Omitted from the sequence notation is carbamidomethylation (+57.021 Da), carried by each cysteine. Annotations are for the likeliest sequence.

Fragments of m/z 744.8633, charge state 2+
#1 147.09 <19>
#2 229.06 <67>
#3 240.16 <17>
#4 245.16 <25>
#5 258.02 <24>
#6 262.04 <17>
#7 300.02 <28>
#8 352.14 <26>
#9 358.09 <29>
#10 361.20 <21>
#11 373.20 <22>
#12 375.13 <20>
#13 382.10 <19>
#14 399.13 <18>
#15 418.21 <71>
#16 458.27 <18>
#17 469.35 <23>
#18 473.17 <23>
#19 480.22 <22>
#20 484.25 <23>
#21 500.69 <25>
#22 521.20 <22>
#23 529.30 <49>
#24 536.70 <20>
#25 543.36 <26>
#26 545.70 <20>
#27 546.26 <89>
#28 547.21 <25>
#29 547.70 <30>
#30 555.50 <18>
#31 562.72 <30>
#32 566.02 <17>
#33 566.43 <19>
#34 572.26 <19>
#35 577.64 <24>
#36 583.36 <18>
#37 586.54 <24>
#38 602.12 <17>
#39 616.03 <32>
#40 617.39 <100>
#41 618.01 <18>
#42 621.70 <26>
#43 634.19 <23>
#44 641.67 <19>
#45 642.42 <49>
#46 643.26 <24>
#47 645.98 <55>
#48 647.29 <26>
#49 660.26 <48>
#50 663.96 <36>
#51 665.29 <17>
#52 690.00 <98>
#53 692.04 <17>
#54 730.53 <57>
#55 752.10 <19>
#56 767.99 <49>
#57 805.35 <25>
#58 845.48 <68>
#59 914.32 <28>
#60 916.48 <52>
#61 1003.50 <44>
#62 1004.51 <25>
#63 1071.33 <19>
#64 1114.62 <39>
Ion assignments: y1 (147.09); y2 (262.04); y3 (361.20); y4 (418.21); y5 (546.26); y6 (617.39); y7 (730.53); y8 (845.48); y9 (916.48); y10 (1003.50); y11 2+ (566.43); b2 (229.06); b3 (358.09); b10 (1071.33); y2-NH3 (245.16); b4-NH3 (469.35); a4 (458.27); y5 isotope (547.21); y10 isotope (1004.51)
Assignment: LDEQSADIAQGVDK
Estimated confidence: high
Lower-ranked matches: none found
Mods: none
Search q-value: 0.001
Organism: Trichodesmium erythraeum
Measured neutral mass: 1487.712 Da

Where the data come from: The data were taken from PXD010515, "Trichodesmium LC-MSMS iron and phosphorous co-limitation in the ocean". Sample from Trichodesmium erythraeum IMS101. Digestion protease: trypsin. Instrument: Orbitrap Fusion. The fragment scans are low resolution (about ±0.5 m/z).